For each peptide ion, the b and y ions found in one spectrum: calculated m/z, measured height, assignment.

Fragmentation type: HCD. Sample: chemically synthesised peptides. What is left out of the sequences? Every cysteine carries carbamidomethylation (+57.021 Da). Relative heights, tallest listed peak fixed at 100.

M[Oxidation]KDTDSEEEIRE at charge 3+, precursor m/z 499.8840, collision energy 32
675.33=100.0 [y_5]
546.29=85.0 [y_4]
417.25=77.0 [y_3]
304.16=44.0 [y_2]
607.24=29.0 [b_5]
694.27=17.0 [b_6]
804.37=14.0 [y_6]
823.31=11.0 [b_7]
276.14=10.0 [b_2]
347.64=8.0 [b_6++]
391.16=8.0 [b_3]
492.21=8.0 [b_4]
148.06=7.0 [y_1]
304.12=6.0 [b_5++]
891.41=5.0 [y_7]
412.16=4.0 [b_7++]
952.36=3.0 [b_8]
476.68=2.0 [b_8++]
675.80=2.0 [b_11++]

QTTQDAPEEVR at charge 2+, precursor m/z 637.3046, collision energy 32
629.33=100.0 [y_5]
700.36=71.0 [y_6]
815.39=55.0 [y_7]
1044.50=40.0 [y_9]
274.19=28.0 [y_2]
230.11=27.0 [b_2]
943.45=20.0 [y_8]
175.12=12.0 [y_1]
403.23=10.0 [y_3]
331.16=8.0 [b_3]
315.17=7.0 [y_5++]
1145.54=6.0 [y_10]
532.27=5.0 [y_4]
472.23=2.0 [y_8++]
573.28=2.0 [y_10++]
522.75=1.0 [y_9++]
574.25=1.0 [b_5]

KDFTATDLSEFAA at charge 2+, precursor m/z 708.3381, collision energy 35
1108.52=100.0 [b_10]
161.09=79.0 [y_2]
779.36=64.0 [b_7]
892.44=39.0 [b_8]
979.47=25.0 [b_9]
563.28=23.0 [b_5]
664.33=18.0 [b_6]
244.13=15.0 [b_2]
391.20=15.0 [b_3]
308.16=14.0 [y_3]
492.25=13.0 [b_4]
490.24=11.0 [b_9++]
1255.58=9.0 [b_11]
390.18=4.0 [b_7++]
446.72=4.0 [b_8++]
554.76=3.0 [b_10++]
628.30=2.0 [b_11++]

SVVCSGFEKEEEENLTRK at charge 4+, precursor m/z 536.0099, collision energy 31
848.41=100.0 [y_14++]
187.11=61.7 [b_2]
619.29=61.7 [y_15+++]
652.31=34.0 [y_16+++]
928.43=34.0 [y_15++]
804.90=31.9 [y_13++]
404.26=14.9 [y_3]
565.94=14.9 [y_14+++]
631.39=14.9 [y_5]
638.33=12.8 [y_10++]
702.85=10.6 [y_11++]
517.35=8.5 [y_4]
760.43=8.5 [y_6]
776.39=8.5 [y_12++]
919.91=8.5 [b_16++]
889.47=6.4 [y_7]
1147.56=6.4 [y_9]
286.18=4.3 [b_3]
316.20=4.3 [y_5++]
380.72=4.3 [y_6++]
445.24=4.3 [y_7++]
536.93=4.3 [y_13+++]
574.28=4.3 [y_9++]
1018.52=4.3 [y_8]
147.11=2.1 [y_1]
303.21=2.1 [y_2]
509.76=2.1 [y_8++]

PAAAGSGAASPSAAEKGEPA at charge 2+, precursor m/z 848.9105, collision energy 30
187.11=100.0 [y_2]
755.86=88.0 [b_18++]
240.13=76.0 [b_3]
956.47=54.0 [y_10]
311.17=47.0 [b_4]
741.35=37.0 [b_10]
169.10=34.0 [b_2]
654.32=30.0 [b_9]
1043.50=29.0 [y_11]
1242.60=27.0 [y_14]
583.28=26.0 [b_8]
1510.71=26.0 [b_18]
1114.54=25.0 [y_12]
1386.65=24.0 [y_16]
501.27=23.0 [y_5]
455.22=18.0 [b_6]
691.34=13.0 [b_17++]
1196.55=13.0 [b_15]
1329.63=13.0 [y_15]
512.25=10.0 [b_7]
804.39=10.0 [b_19++]
1185.57=10.0 [y_13]
630.31=9.0 [y_6]
996.47=9.0 [b_13]
1067.51=9.0 [b_14]
1457.69=9.0 [y_17]
368.19=8.0 [b_5]
701.35=8.0 [y_7]

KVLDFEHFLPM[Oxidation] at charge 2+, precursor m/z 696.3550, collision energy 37
263.11=100.0 [y_2]
166.05=20.0 [y_1]
789.36=18.0 [y_6]
869.45=11.0 [b_7]
435.23=10.0 [b_7++]
1016.52=10.0 [b_8]
732.39=7.0 [b_6]
1129.60=7.0 [b_9]
376.19=5.0 [y_3]
456.28=3.0 [b_4]
228.17=2.0 [b_2]
341.25=2.0 [b_3]
508.76=2.0 [b_8++]
603.35=1.0 [b_5]
660.32=1.0 [y_5]

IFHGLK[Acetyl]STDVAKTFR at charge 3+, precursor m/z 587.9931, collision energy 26
682.88=100.0 [y_12++]
751.41=94.9 [y_13++]
622.37=30.8 [y_5]
398.22=28.2 [b_3]
361.22=23.1 [y_6++]
597.83=20.5 [y_10++]
551.33=15.4 [y_4]
606.32=15.4 [b_11++]
824.94=15.4 [y_14++]
261.16=12.8 [b_2]
423.24=12.8 [y_3]
654.37=12.8 [y_11++]
1041.54=12.8 [b_9]
521.27=10.3 [b_9++]
721.44=10.3 [y_6]
836.46=10.3 [y_7]
1024.54=10.3 [y_9]
512.77=7.7 [y_9++]
568.32=7.7 [b_5]
738.43=7.7 [b_6]
311.69=5.1 [y_5++]
322.19=5.1 [y_2]
455.24=5.1 [b_4]
570.81=5.1 [b_10++]
1211.64=5.1 [b_11]
276.17=2.6 [y_4++]
418.73=2.6 [y_7++]

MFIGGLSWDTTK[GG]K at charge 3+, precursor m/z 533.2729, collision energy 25
660.35=100.0 [y_11++]
706.37=64.0 [y_5]
279.12=59.0 [b_2]
591.35=50.0 [y_4]
603.81=42.0 [y_10++]
733.89=38.0 [y_12++]
979.48=27.0 [y_7]
892.44=22.0 [b_8]
446.73=18.0 [y_6++]
575.30=14.0 [y_9++]
490.30=13.0 [y_3]
619.33=13.0 [b_6]
147.11=11.0 [y_1]
506.24=10.0 [b_5]
389.25=9.0 [y_2]
1206.61=9.0 [y_10]
392.20=8.0 [b_3]
546.79=6.0 [y_8++]
1007.47=5.0 [b_9]

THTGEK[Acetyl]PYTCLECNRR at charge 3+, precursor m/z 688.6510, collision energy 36
913.42=100.0 [y_14++]
239.11=78.0 [b_2]
862.90=63.0 [y_13++]
684.81=36.0 [y_10++]
769.86=27.0 [y_11++]
175.12=8.0 [y_1]
340.16=8.0 [b_3]
834.39=7.0 [y_12++]
605.29=4.0 [y_4]
303.15=2.0 [y_4++]
696.33=2.0 [b_6]
1007.45=2.0 [y_7]
1368.61=2.0 [y_10]
504.23=1.0 [y_7++]

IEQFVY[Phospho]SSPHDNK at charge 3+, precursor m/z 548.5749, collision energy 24
637.27=100.0 [y_10++]
243.13=90.0 [b_2]
692.28=82.0 [b_11++]
701.30=77.0 [y_11++]
563.73=59.0 [y_9++]
514.20=43.0 [y_8++]
765.82=39.0 [y_12++]
261.16=36.0 [y_2]
371.19=30.0 [b_3]
1027.39=30.0 [y_8]
610.29=23.0 [y_5]
784.36=17.0 [y_7]
1126.46=12.0 [y_9]
697.33=11.0 [y_6]
305.65=9.0 [y_5++]
147.11=8.0 [y_1]
518.26=8.0 [b_4]
617.33=6.0 [b_5]
376.18=3.0 [y_3]
392.68=3.0 [y_7++]
1273.52=3.0 [y_10]

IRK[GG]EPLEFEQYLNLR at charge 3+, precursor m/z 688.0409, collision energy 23
678.39=100.0 [y_5]
515.33=71.0 [y_4]
806.45=61.0 [y_6]
402.25=53.0 [y_3]
490.78=49.0 [b_7++]
775.90=46.0 [y_12++]
564.31=32.0 [b_8++]
628.84=31.0 [b_9++]
935.49=31.0 [y_7]
980.55=30.0 [b_7]
426.26=26.0 [b_6++]
641.37=26.0 [b_4]
1082.56=20.0 [y_8]
288.20=19.0 [y_2]
851.51=19.0 [b_6]
175.12=18.0 [y_1]
692.86=18.0 [b_10++]
541.79=16.0 [y_8++]
774.40=9.0 [b_11++]
403.73=8.0 [y_6++]
711.37=8.0 [y_11++]
1211.61=7.0 [y_9]
270.19=6.0 [b_2]
468.25=6.0 [y_7++]
369.72=5.0 [b_5++]
1127.62=5.0 [b_8]
1256.66=4.0 [b_9]
321.19=3.0 [b_4++]
339.70=2.0 [y_5++]